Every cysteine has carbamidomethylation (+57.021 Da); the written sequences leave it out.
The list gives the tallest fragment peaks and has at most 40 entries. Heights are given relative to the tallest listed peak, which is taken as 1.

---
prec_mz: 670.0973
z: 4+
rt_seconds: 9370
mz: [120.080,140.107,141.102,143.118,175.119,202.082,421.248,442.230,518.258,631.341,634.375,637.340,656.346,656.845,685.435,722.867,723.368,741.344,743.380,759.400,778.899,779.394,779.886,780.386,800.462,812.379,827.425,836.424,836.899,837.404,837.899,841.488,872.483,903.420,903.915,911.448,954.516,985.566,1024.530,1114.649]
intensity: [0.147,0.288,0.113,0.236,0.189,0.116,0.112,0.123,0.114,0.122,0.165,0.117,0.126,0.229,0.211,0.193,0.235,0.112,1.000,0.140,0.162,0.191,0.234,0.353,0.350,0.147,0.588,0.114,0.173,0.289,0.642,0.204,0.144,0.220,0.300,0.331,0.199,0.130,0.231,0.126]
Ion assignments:
- a2+, 143.118
- y1+, 175.119
- y11++, 637.340
- y6+, 685.435
- y13++, 743.380
- y14++, 778.899
- y14++ 13C, 779.394
- y7+, 800.462
- b7+, 812.379
- y15++, 827.425
- y22+++, 836.424
- b8+, 911.448
- b9+, 1024.530
Hits:
- GLMELHMVLPAPDTDEKN(deam)GLNLLR, probable
Calculated monoisotopic mass: 2676.3615 Da
Error: -0.5 ppm
Bonds covered: 10 of 23
Species: Homo sapiens
Observed mass: 2676.360 Da
Order taken from the database: G1-L2, M3-M7, P12-D13, T14-K17, G19-L23

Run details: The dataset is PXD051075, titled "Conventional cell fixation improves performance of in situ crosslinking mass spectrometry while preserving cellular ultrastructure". The study's record names Escherichia coli and Homo sapiens. For digestion, trypsin was used. The mass spectrometer used was Orbitrap Eclipse, with HCD as the fragmentation method.